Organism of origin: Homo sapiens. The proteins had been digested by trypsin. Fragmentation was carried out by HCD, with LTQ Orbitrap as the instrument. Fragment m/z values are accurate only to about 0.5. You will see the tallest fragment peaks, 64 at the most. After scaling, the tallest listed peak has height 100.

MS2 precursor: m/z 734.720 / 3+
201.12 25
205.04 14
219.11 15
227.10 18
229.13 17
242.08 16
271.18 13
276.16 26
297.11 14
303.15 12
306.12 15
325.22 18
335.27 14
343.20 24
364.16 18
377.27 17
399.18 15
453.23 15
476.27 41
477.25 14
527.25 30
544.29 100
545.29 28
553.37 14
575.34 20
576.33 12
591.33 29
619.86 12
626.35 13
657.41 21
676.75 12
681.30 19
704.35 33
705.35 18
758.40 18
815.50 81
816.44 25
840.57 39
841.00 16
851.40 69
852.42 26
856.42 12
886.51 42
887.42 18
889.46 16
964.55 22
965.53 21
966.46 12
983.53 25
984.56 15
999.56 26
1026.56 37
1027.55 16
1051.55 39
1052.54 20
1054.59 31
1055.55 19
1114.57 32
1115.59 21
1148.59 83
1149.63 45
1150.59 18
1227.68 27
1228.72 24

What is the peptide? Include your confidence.
RNQKVVEEAPSIFLDAETR - 0.99

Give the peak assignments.
271.18 is b2, 276.16 is y2, 399.18 is b3, 476.27 is y4, 477.25 is y4 isotope, 527.25 is b4, 591.33 is y5, 619.86 is b11 2+, 626.35 is b5, 704.35 is y6, 705.35 is y6 isotope, 851.40 is y7, 852.42 is y7 isotope, 964.55 is y8, 983.53 is b8, 984.56 is b8 isotope, 1051.55 is y9, 1052.54 is y9 isotope, 1054.59 is b9, 1055.55 is b9 isotope, 1148.59 is y10, 1149.63 is y10 isotope